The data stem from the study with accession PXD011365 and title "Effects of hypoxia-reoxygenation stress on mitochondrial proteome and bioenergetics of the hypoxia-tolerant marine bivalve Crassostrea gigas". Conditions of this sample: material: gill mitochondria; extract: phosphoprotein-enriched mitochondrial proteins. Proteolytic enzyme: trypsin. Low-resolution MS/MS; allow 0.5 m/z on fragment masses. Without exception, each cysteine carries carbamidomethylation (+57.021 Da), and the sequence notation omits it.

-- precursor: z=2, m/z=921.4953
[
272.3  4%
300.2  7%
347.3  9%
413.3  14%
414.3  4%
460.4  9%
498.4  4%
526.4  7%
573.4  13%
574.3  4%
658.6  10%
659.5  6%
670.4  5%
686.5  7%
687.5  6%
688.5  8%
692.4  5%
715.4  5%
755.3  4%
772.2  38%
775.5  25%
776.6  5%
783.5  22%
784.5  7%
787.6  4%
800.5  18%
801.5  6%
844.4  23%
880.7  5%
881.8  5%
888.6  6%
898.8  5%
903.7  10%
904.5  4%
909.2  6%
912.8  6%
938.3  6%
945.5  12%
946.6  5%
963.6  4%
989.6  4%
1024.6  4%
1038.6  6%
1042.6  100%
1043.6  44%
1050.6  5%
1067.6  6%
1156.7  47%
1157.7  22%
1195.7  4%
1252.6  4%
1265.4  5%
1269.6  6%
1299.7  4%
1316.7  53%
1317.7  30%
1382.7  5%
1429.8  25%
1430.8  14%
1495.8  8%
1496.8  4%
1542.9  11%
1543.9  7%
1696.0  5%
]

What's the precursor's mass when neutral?
1840.976 Da, found by subtracting 1.00728 from the m/z and multiplying the difference by 2.

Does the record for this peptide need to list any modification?
No modifications to list.

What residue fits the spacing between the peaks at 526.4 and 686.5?
Between the peaks lies a gap of 160.1, matching cysteine (C) with carbamidomethylation, for which the residue mass is 160.0.

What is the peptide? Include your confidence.
#1 WLLLCNPGLSDIIAEK (0.99)

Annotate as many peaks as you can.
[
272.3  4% a2
300.2  7% b2
347.3  9% y3
413.3  14% b3
414.3  4% b3 isotope
460.4  9% y4
498.4  4% a4
526.4  7% b4
573.4  13% y5
574.3  4% y5 isotope
658.6  10% n/a
659.5  6% n/a
670.4  5% y6-18
686.5  7% b5
687.5  6% n/a
688.5  8% y6
692.4  5% n/a
715.4  5% y13^2
755.3  4% n/a
772.2  38% y14^2
775.5  25% y7
776.6  5% y7 isotope
783.5  22% b6-17
784.5  7% b6-17 isotope
787.6  4% n/a
800.5  18% b6
801.5  6% b6 isotope
844.4  23% n/a
880.7  5% n/a
881.8  5% n/a
888.6  6% y8
898.8  5% n/a
903.7  10% n/a
904.5  4% n/a
909.2  6% n/a
912.8  6% parent-18^2
938.3  6% n/a
945.5  12% y9
946.6  5% y9 isotope
963.6  4% n/a
989.6  4% n/a
1024.6  4% y10-18
1038.6  6% n/a
1042.6  100% y10
1043.6  44% y10 isotope
1050.6  5% b9-17
1067.6  6% b9
1156.7  47% y11
1157.7  22% y11 isotope
1195.7  4% n/a
1252.6  4% b11-17
1265.4  5% n/a
1269.6  6% b11
1299.7  4% y12-17
1316.7  53% y12
1317.7  30% y12 isotope
1382.7  5% b12
1429.8  25% y13
1430.8  14% y13 isotope
1495.8  8% b13
1496.8  4% b13 isotope
1542.9  11% y14
1543.9  7% y14 isotope
1696.0  5% b15
]

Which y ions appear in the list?
y3, y4, y5, y6, y7, y8, y9, y10, y11, y12, y13 and y14.

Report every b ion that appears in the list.
b2, b3, b4, b5, b6, b9, b11, b12, b13 and b15.

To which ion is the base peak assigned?
That's y10 at m/z 1042.6, in other words the last 10 residues (PGLSDIIAEK), charge 1+.

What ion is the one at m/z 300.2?
The peak at m/z 300.2 is b2: the first 2 residues (WL), charge 1+.